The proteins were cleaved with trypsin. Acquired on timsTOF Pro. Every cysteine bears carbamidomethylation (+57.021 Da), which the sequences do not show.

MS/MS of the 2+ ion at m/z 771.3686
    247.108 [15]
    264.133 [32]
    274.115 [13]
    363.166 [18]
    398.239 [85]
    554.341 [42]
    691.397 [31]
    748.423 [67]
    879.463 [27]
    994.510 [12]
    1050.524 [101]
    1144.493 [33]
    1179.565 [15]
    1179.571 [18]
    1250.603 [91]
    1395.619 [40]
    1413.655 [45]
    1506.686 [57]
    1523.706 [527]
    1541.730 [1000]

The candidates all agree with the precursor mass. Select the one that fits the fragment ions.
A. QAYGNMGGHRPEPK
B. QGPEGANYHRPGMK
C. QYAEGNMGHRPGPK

The peptide is QYAEGNMGHRPGPK (C). Per candidate, the matched b and y ions number 4 for A, 2 for B and 12 for C.

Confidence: confident
Labelled peaks:
m/z 264.133: a2
m/z 274.115: b2-H2O
m/z 363.166: b3
m/z 398.239: y4
m/z 554.341: y5
m/z 691.397: y6
m/z 748.423: y7
m/z 879.463: y8
m/z 1050.524: y10
m/z 1144.493: b10
m/z 1179.571: y11
m/z 1250.603: y12
m/z 1395.619: b13
m/z 1413.655: y13
m/z 1541.730: parent